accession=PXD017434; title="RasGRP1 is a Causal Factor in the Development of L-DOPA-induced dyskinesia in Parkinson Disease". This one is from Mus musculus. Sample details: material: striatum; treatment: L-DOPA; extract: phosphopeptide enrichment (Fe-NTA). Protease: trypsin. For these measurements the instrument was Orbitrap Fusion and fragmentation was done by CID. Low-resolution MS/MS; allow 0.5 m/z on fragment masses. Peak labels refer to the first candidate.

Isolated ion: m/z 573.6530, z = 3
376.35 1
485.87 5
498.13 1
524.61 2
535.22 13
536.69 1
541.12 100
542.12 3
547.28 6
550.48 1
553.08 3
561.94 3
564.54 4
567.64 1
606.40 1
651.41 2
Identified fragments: b4-H3PO4^2 = 485.87 | b4^2 = 535.22 | prec-H3PO4^3 = 541.12
Proposed sequence: [+229.1629]-K[+229.1629]QWS[+79.9663]TSSK[+229.1629] 90%
PTMs: a TMT 6/10/11-plex tag on the N-terminus, a TMT 6/10/11-plex tag on K1, phosphorylation on S4 and a TMT 6/10/11-plex tag on K8
Monoisotopic mass: 1717.9373 Da
Mass error: -0.1 ppm
Intensity explained: 80%
Backbone bonds with an ion: 1 of 7
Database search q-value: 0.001
From protein: Membrane-associated phosphatidylinositol transfer protein 2 (Pitpnm2, Q6ZPQ6)
Measured neutral mass: 1717.937 Da